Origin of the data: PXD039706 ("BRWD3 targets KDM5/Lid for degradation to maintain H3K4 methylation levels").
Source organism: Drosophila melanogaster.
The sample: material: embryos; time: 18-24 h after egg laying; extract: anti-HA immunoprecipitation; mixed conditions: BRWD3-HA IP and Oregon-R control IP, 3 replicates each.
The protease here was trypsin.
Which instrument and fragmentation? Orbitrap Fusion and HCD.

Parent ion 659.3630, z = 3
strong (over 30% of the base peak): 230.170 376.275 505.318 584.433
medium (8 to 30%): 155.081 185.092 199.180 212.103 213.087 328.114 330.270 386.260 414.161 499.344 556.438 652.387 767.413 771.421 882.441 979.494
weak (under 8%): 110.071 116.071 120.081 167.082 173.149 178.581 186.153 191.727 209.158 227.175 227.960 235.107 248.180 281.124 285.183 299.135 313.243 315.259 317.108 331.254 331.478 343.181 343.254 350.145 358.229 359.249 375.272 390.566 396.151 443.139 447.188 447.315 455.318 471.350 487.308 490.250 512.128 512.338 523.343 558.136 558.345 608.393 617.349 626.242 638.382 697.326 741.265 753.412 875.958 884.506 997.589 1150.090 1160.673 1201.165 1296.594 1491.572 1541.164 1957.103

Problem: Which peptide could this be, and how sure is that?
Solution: IIK[TMT6plex]PGGSDPDDFEK[TMT6plex] [firm]

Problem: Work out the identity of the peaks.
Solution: imm(F) at 120.081 | a2+ at 199.180 | PGG internal at 212.103 | b2+ at 227.175 | tag ion at 230.170 | PGGS internal at 299.135 | GGSD internal at 317.108 | DPD internal at 328.114 | y1-NH3+ at 359.249 | y1+ at 376.275 | PGGSD internal at 414.161 | DPDD internal at 443.139 | y2-H2O+ at 487.308 | y6++ at 490.250 | y2+ at 505.318 | K[TMT6plex]PG internal at 512.338 | a3+ at 556.438 | b3+ at 584.433 | y3+ at 652.387 | y4+ at 767.413 | y5+ at 882.441 | y6+ at 979.494 | b8+ at 997.589

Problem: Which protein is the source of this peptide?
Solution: Small ribosomal subunit protein eS7 (RpS7, Q9VA91), residues 7 to 20 (shared; other genes: 1).